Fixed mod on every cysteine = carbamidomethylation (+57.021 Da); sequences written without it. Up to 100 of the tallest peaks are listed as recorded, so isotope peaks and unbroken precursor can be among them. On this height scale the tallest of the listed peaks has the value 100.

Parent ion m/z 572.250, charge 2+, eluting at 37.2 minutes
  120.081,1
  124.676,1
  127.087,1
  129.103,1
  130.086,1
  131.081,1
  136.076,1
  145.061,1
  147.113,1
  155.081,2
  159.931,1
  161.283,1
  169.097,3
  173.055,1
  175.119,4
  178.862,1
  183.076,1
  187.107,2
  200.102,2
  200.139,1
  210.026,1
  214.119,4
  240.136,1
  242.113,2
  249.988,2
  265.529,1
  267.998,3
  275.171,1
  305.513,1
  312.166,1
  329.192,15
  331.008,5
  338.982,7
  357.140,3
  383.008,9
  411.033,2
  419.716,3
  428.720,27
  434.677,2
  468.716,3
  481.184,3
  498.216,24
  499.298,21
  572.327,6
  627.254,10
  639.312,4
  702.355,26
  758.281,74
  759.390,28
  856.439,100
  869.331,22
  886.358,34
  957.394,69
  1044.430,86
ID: VSAQMEYCR 0.99
Explained intensity: 54% | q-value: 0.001 | From protein: Fibrinogen beta chain (FGB, P02675) | Residues: 216-224 | Taxon: Homo sapiens | Peptide ends: one end was not made by the enzyme | Residues the ladder does not order: Y7-C8
Peaks accounted for: 136.076 = immonium Y; 169.097 = b2-18; 175.119 = y1; 187.107 = b2; 200.102 = int AQ; 240.136 = b3-18; 434.677 = y6-18^2; 481.184 = y3-17; 498.216 = y3; 627.254 = y4; 758.281 = y5; 869.331 = y6-17; 886.358 = y6; 957.394 = y7; 1044.430 = y8

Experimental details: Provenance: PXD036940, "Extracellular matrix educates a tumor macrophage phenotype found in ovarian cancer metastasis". The sample is from Homo sapiens. Recorded for this sample: clinical group: ovarian cancer metastasis; extract: ECM enrichment, urea solubilization, trypsin digest. For digestion, trypsin was used. Which instrument? Q Exactive.